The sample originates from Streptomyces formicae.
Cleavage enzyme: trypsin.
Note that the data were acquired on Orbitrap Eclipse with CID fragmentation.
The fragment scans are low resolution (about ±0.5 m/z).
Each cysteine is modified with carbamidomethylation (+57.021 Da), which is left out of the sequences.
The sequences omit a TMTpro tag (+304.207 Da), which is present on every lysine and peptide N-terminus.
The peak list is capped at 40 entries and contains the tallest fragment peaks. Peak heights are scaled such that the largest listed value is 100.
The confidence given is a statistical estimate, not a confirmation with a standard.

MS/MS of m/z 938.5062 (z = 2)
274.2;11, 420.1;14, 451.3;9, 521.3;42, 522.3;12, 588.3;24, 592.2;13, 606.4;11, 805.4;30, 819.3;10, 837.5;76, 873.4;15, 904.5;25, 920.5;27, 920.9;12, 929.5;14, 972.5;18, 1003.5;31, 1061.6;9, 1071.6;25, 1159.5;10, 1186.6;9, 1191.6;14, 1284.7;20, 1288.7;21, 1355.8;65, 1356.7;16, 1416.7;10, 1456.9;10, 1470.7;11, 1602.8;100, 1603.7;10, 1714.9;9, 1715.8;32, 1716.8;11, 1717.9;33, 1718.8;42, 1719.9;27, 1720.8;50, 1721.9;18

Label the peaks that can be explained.
| m/z | ion |
|---|---|
| 274.2 | y2 +VR |
| 588.3 | y6 |
| 873.4 | y9 +GVE |
| 972.5 | y10 +V |
| 1071.6 | y11 +V |
| 1284.7 | y14 +GGV |
| 1355.8 | y15 +A |
| 1470.7 | y16 +D |
| 521.3 | b2 +TD |
| 592.2 | b3 +A |
| 805.4 | b6 +GGV |
| 904.5 | b7 +V |
| 1003.5 | b8 +V |
| 1159.5 | b10 +GV |
| 1288.7 | b11 +E |
| 1416.7 | b13 +GA |
| 1602.8 | b15 +AD |
| 929.5 | precursor-H2O++ |
| 522.3 | b2 M+1 |
| 1356.7 | y15 M+1 |
| 1603.7 | b15 M+1 |

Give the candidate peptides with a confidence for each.
TDAGGVVVGVEGAADVR
Confidence: firm

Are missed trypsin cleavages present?
None present.

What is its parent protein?
Acetyl-CoA synthetase (ADP-forming) alpha chain (KY5_6943c, A0A291QJS1), residues 76 to 92 (not unique: other genes encoding it, 1).

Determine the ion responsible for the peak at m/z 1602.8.
m/z: 1602.8 | Ion: b15 | Description: the first 15 residues (TDAGGVVVGVEGAAD), charge 1+